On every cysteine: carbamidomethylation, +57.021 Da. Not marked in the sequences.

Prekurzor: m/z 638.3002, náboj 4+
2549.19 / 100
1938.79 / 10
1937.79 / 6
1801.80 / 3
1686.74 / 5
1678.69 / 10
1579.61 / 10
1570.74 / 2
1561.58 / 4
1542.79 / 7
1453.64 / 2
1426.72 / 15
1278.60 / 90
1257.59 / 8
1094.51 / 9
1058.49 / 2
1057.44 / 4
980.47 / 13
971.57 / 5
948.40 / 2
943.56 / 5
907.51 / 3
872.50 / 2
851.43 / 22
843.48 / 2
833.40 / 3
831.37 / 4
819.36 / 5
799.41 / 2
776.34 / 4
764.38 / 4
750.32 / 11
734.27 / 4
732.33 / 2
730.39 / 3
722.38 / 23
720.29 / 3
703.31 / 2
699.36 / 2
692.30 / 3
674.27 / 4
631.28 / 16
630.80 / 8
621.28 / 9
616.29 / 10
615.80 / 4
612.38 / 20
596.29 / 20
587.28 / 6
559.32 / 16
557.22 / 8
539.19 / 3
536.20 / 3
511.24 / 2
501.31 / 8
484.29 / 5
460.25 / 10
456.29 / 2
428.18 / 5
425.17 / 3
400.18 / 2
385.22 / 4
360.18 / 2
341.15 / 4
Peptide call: RVEVKPYVLDDQLCDECQGAR
Probability correct: 0.90
Not ruled out: none in contention
Formula: C106H172N32O37S2
Error: -11.2 ppm
Explained intensity: 9%
Organism: Mus musculus
Observed mass: 2549.172 Da
Marked peaks:
2549.19 / 100 "?"
1938.79 / 10 "?"
1937.79 / 6 "?"
1801.80 / 3 "?"
1686.74 / 5 "?"
1678.69 / 10 "?"
1579.61 / 10 "?"
1570.74 / 2 "?"
1561.58 / 4 "?"
1542.79 / 7 "?"
1453.64 / 2 "?"
1426.72 / 15 "?"
1278.60 / 90 "?"
1257.59 / 8 "?"
1094.51 / 9 "?"
1058.49 / 2 "?"
1057.44 / 4 "?"
980.47 / 13 "b16^2"
971.57 / 5 "b8"
948.40 / 2 "?"
943.56 / 5 "?"
907.51 / 3 "?"
872.50 / 2 "b7"
851.43 / 22 "?"
843.48 / 2 "?"
833.40 / 3 "?"
831.37 / 4 "?"
819.36 / 5 "?"
799.41 / 2 "?"
776.34 / 4 "?"
764.38 / 4 "?"
750.32 / 11 "?"
734.27 / 4 "?"
732.33 / 2 "?"
730.39 / 3 "?"
722.38 / 23 "?"
720.29 / 3 "?"
703.31 / 2 "?"
699.36 / 2 "?"
692.30 / 3 "?"
674.27 / 4 "?"
631.28 / 16 "?"
630.80 / 8 "?"
621.28 / 9 "?"
616.29 / 10 "?"
615.80 / 4 "?"
612.38 / 20 "b5"
596.29 / 20 "?"
587.28 / 6 "?"
559.32 / 16 "?"
557.22 / 8 "?"
539.19 / 3 "?"
536.20 / 3 "?"
511.24 / 2 "?"
501.31 / 8 "?"
484.29 / 5 "b4"
460.25 / 10 "?"
456.29 / 2 "a4"
428.18 / 5 "?"
425.17 / 3 "?"
400.18 / 2 "?"
385.22 / 4 "b3"
360.18 / 2 "?"
341.15 / 4 "?"

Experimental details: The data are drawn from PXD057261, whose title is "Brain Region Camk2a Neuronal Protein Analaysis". Sample source (organism): Mus musculus. Brain tissue sonicated in urea/SDS lysis buffer, lipid and nucleic acid removal, pre-clearing, enrichment of azide-labelled proteins on DBCO agarose beads, digestion, desalting; nanoElute C18 25 cm, 32 min gradient, timsTOF Pro DDA-PASEF. Sample details: extract: BONCAT-labelled protein enrichment (DBCO beads). Protease used: trypsin. The mass spectrometer used for acquisition was timsTOF Pro.